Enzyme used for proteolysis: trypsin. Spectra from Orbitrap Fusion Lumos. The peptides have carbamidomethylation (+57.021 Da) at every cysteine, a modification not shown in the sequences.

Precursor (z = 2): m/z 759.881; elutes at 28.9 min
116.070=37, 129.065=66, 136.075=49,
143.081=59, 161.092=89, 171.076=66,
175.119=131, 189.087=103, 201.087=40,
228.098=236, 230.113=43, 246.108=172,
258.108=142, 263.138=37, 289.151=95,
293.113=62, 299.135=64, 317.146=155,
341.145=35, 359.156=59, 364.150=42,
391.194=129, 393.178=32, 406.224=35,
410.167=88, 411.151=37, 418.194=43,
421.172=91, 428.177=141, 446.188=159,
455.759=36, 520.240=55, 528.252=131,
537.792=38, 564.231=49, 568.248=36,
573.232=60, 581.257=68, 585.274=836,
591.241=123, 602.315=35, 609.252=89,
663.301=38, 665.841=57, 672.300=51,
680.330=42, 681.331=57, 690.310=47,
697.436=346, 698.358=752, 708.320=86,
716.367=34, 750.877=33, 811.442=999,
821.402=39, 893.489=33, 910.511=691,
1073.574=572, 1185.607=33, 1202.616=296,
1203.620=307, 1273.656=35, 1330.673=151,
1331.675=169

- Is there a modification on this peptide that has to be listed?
  No, there is none to report.

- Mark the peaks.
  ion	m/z
int GA	129.065
imm. Y	136.075
a2+	161.092
b2-H2O+	171.076
y1+	175.119
b2+	189.087
int AE	201.087
b3-H2O+	228.098
int TGA	230.113
b3+	246.108
int GAE	258.108
int YV	263.138
a4+	289.151
int EY	293.113
b4-H2O+	299.135
b4+	317.146
int TGAE	359.156
int AEY	364.150
y3+	391.194
y7++	406.224
a5+	418.194
int GAEY	421.172
b5-H2O+	428.177
b5+	446.188
y8++	455.759
y4+	528.252
y5-NH3+	568.248
a6+	581.257
y5+	585.274
b6-H2O+	591.241
b6+	609.252
y12++	665.841
y6-NH3+	681.331
b7-H2O+	690.310
y6+	698.358
b7+	708.320
y13++	716.367
precursor-H2O++	750.877
y7+	811.442
b8+	821.402
y8-NH3+	893.489
y8+	910.511
y9+	1073.574
y10+	1202.616
y10+ iso1	1203.620
y11+	1273.656
y12+	1330.673
y12+ iso1	1331.675

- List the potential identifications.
  STGAEYVILGHSER 99%

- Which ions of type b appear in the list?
  b2, b3, b4, b5, b6, b7 and b8.